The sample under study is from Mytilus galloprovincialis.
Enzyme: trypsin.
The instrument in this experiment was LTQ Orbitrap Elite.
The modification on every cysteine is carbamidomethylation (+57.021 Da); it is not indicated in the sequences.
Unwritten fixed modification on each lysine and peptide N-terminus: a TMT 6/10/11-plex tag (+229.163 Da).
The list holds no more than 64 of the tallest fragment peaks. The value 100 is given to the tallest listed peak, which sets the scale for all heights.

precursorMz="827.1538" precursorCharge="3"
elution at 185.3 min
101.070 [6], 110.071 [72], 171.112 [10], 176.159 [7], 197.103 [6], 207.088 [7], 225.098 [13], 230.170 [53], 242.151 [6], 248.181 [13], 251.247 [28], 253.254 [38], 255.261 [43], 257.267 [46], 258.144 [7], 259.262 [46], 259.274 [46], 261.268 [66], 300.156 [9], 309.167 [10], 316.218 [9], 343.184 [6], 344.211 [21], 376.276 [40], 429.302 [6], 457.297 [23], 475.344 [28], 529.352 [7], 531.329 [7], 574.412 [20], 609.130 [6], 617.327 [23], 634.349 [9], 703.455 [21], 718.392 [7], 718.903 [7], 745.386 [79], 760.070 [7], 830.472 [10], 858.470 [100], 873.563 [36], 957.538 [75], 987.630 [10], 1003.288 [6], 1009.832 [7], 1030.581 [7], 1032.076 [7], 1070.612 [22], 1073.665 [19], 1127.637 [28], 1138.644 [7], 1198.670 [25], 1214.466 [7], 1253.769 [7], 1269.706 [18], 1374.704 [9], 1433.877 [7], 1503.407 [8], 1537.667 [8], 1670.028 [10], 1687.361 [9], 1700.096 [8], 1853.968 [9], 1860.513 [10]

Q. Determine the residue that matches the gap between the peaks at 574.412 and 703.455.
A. Measured gap 129.043 versus residue mass 129.043: a match to glutamate (E).

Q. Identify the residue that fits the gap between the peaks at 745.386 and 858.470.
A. Here the gap is 113.084, a match for leucine or isoleucine (L/I) with its residue mass of 113.084.

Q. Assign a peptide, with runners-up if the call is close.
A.
1. NICQLVIGAAHSIGIEVVK - 99%

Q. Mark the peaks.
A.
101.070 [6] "imm Q", 110.071 [72] "imm H", 171.112 [10] "int. IG", 176.159 [7] "unknown", 197.103 [6] "int. HS-CO", 207.088 [7] "int. HS-H2O", 225.098 [13] "int. HS", 230.170 [53] "tag ion", 242.151 [6] "int. QL", 248.181 [13] "unknown", 251.247 [28] "unknown", 253.254 [38] "unknown", 255.261 [43] "unknown", 257.267 [46] "unknown", 258.144 [7] "int. SIG", 259.262 [46] "unknown", 259.274 [46] "unknown", 261.268 [66] "unknown", 300.156 [9] "int. GIE", 309.167 [10] "unknown", 316.218 [9] "a1", 343.184 [6] "unknown", 344.211 [21] "b1", 376.276 [40] "y1", 429.302 [6] "a2", 457.297 [23] "b2", 475.344 [28] "y2", 529.352 [7] "unknown", 531.329 [7] "unknown", 574.412 [20] "y3", 609.130 [6] "unknown", 617.327 [23] "b3", 634.349 [9] "unknown", 703.455 [21] "y4", 718.392 [7] "unknown", 718.903 [7] "unknown", 745.386 [79] "b4", 760.070 [7] "unknown", 830.472 [10] "a5", 858.470 [100] "b5", 873.563 [36] "y6", 957.538 [75] "b6", 987.630 [10] "unknown", 1003.288 [6] "unknown", 1009.832 [7] "unknown", 1030.581 [7] "unknown", 1032.076 [7] "unknown", 1070.612 [22] "b7", 1073.665 [19] "y8", 1127.637 [28] "b8", 1138.644 [7] "unknown", 1198.670 [25] "b9", 1214.466 [7] "unknown", 1253.769 [7] "unknown", 1269.706 [18] "b10", 1374.704 [9] "unknown", 1433.877 [7] "unknown", 1503.407 [8] "unknown", 1537.667 [8] "unknown", 1670.028 [10] "unknown", 1687.361 [9] "unknown", 1700.096 [8] "unknown", 1853.968 [9] "unknown", 1860.513 [10] "unknown"

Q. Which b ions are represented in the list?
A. b1, b2, b3, b4, b5, b6, b7, b8, b9 and b10.

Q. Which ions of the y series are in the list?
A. y1, y2, y3, y4, y6 and y8.

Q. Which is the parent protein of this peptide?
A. Large ribosomal subunit protein uL11m (MGAL_10B067664, A0A8B6E872), residues 143 to 161 (shared; other genes: 1).

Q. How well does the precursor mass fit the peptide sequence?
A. Calculation gives m/z 827.1539, hence an error of -0.1 ppm.